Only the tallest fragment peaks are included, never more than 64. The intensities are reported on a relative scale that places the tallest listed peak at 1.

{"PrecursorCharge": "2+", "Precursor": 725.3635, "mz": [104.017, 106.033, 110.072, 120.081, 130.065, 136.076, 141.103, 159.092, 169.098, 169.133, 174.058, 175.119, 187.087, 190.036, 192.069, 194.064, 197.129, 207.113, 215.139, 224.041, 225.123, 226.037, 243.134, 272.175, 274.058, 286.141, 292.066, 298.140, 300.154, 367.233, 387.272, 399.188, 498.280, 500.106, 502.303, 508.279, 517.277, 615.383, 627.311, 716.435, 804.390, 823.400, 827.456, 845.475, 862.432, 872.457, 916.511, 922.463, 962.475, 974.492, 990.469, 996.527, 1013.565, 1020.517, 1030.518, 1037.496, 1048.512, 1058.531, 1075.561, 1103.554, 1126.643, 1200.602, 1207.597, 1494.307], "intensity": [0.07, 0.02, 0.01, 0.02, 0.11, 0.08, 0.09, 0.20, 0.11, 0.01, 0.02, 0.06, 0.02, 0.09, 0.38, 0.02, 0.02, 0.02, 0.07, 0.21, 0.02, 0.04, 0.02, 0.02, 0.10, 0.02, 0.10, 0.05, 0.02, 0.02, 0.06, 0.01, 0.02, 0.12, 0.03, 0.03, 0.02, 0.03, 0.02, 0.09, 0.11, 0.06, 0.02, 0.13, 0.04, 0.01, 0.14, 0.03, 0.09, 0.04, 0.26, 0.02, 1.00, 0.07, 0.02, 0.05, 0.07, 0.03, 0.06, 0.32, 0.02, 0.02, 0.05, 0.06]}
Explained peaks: imm F = 120.081 | y1+ = 175.119 | a2+ = 215.139 | b2-H2O+ = 225.123 | b2+ = 243.134 | b3+ = 300.154 | y7+ = 823.400 | b8+ = 827.456 | y8+ = 922.463 | y9+ = 1037.496 | y11+ = 1207.597
Ranking:
- EIGLDVVTDGEFR (good, 90%)
Share of listed intensity explained: 8%; Bonds covered: 7 of 12; Species: Bacillus subtilis; Observed mass: 1448.712 Da

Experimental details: The sample was sourced from Bacillus subtilis subsp. subtilis str. 168. The sample: strain: 168. Enzyme used for proteolysis: trypsin. Tandem mass spectra were obtained on Q Exactive.